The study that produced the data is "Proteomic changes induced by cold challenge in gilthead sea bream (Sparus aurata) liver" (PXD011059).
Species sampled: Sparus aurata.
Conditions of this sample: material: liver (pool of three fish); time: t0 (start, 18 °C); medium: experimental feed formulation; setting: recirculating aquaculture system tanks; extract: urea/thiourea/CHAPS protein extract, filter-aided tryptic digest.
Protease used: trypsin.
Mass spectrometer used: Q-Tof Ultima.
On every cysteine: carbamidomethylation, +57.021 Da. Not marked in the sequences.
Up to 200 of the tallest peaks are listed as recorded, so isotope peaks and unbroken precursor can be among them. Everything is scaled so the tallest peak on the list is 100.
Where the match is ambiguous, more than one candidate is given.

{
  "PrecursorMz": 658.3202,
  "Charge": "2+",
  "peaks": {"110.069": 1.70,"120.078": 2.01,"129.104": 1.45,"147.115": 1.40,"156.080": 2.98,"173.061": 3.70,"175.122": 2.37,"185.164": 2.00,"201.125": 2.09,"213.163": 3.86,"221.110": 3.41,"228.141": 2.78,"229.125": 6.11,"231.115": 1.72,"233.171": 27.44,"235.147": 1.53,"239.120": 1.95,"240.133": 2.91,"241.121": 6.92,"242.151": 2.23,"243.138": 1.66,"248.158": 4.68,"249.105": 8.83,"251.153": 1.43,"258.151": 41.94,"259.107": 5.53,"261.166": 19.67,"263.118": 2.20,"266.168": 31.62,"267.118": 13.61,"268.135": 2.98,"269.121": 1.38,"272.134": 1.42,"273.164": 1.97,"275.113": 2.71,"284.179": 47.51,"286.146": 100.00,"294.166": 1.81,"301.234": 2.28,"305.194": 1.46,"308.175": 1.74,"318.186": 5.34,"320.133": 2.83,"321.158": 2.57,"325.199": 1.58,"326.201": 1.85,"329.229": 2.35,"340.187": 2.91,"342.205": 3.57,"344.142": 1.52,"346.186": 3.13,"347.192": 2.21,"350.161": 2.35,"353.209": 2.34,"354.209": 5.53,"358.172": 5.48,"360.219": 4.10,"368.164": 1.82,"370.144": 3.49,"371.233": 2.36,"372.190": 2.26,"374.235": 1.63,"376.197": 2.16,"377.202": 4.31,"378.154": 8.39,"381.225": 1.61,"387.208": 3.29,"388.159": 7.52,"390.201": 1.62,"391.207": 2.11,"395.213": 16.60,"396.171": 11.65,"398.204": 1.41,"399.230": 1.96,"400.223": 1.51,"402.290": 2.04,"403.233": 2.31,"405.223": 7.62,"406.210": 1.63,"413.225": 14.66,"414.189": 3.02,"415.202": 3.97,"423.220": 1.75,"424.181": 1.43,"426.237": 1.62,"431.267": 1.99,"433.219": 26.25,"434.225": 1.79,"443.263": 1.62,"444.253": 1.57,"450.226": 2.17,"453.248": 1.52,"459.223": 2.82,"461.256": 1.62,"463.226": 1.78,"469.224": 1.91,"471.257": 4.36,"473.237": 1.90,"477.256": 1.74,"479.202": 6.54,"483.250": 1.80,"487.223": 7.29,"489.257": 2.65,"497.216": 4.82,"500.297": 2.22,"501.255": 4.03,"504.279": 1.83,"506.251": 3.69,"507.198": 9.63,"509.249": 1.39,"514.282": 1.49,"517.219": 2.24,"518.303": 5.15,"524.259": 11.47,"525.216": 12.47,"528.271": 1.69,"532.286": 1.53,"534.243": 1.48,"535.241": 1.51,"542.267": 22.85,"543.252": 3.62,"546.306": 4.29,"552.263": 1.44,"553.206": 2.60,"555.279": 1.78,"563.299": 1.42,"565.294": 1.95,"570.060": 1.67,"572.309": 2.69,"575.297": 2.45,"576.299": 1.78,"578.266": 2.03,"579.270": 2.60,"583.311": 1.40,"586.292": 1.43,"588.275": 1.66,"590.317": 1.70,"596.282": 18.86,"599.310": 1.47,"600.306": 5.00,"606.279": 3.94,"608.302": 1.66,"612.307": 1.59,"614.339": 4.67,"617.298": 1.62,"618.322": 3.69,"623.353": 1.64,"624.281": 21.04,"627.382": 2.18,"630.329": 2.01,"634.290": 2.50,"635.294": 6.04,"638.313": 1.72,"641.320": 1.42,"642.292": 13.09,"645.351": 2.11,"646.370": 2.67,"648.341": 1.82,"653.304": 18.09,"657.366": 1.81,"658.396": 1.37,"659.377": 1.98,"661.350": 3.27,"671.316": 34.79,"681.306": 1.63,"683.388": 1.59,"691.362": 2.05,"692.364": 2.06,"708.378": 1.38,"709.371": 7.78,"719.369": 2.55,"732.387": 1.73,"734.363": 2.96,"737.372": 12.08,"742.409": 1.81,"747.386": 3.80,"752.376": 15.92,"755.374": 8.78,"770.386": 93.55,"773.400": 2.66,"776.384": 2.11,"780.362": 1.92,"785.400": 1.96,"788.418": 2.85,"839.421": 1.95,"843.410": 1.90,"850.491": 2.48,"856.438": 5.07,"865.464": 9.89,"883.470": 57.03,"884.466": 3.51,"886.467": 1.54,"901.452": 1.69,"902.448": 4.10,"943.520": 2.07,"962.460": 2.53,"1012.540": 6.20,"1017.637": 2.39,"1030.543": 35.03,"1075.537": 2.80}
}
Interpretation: DGLFIVEEEHK, confident, 99%
Modified residues: none; Precursor mass error: -15.0 ppm; Organism: Sparus aurata; Observed mass: 1314.626 Da; Residues the ladder does not order: D1-G2
Annotated peaks: b3 = 286.15 | y6 = 770.39 | y7 = 883.47 | y2 = 284.18 | a3 = 258.15 | y8 = 1030.54 | y5 = 671.32 | y2-H2O = 266.17 | LF-CO internal = 233.17 | b4 = 433.22 | y4 = 542.27 | LF internal = 261.17 | y5-H2O = 653.30 | y3-H2O = 395.21 | y6-H2O = 752.38 | y3 = 413.23 | EH internal = 267.12 | y4-H2O = 524.26 | y7-H2O = 865.46 | EH-H2O internal = 249.11 | a4 = 405.22 | y8-H2O = 1012.54 | VE internal = 229.13 | VEE internal = 358.17 | GLF internal = 318.19 | a5 = 518.30 | IVEE internal = 471.26 | b5 = 546.31 | IV internal = 213.16 | b2 = 173.06 | IVE internal = 342.21 | y7+i = 884.47 | b3-H2O = 268.14 | VE-CO internal = 201.13 | EH-CO internal = 239.12 | b4+i = 434.23 | y1-H2O = 129.10 | y1 = 147.12